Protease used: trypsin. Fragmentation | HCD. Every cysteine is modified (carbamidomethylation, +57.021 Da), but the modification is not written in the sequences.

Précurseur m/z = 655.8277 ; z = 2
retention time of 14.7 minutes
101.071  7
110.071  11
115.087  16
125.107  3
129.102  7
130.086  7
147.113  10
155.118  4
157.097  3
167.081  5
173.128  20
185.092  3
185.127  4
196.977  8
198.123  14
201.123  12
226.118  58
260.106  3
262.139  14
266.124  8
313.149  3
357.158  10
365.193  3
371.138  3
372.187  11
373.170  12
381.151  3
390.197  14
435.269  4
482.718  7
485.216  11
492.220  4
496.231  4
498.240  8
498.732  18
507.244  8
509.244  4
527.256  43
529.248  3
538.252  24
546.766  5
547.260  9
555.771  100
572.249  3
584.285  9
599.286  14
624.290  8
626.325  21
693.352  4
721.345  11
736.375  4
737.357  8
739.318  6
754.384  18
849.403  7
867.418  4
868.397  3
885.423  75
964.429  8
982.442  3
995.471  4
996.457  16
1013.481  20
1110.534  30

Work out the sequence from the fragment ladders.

Precursor m/z 655.8277 at 2+ works out to 1309.641 Da neutral mass.

Here is the y series, read from the C-terminus and starting from water plus a proton (19.018):
y1 147.113: +128.095 = K
y2 262.139: +115.026 = D
y3 390.197: +128.058 = Q
y4 527.256: +137.059 = H
y5 626.325: +99.069 = V
y6 754.384: +128.059 = Q
y7 885.423: +131.039 = M
y8 1013.481: +128.058 = Q
y9 1110.534: +97.053 = P
From the last y ion to the whole peptide (MH+): 200.11 = a mass that would fit L/I + S, or T + V

Partial sequence: [200.11]PQMQVHQDK.

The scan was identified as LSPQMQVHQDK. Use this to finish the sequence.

LS weighs 200.116, for the gap of 200.11.
Peptide mass: 1309.645 Da (calculated).

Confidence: 0.99
Assignments: 555.77: y9++; 885.42: y7; 226.12: int. PQ; 527.26: y4; 1110.53: y9; 626.33: y5; 173.13: a2; 1013.48: y8; 754.38: y6; 498.73: y8-NH3++; 996.46: y8-NH3; 599.29: y10++; 390.20: y3; 198.12: int. PQ-CO; 262.14: y2; 201.12: b2; 373.17: y3-NH3; 372.19: y3-H2O; 110.07: imm H; 485.22: int. PQMQ; 721.35: int. PQMQVH; 357.16: int. PQM; 147.11: y1; 584.29: int. PQMQV; 547.26: y9-NH3++; 737.36: y6-NH3; 266.12: int. HQ; 498.24: y8-H2O++; 507.24: y8++; 101.07: imm Q; 129.10: y1-H2O; 130.09: y1-NH3; 546.77: y9-H2O++; 167.08: int. SP-H2O; 496.23: int. MQVH; 867.42: y7-H2O; 995.47: y8-H2O; 736.38: y6-H2O; 509.24: y4-H2O; 365.19: int. QVH; 381.15: int. HQD; 868.40: y7-NH3; 185.09: int. SP; 157.10: int. SP-CO; 260.11: int. QM; 313.15: int. SPQ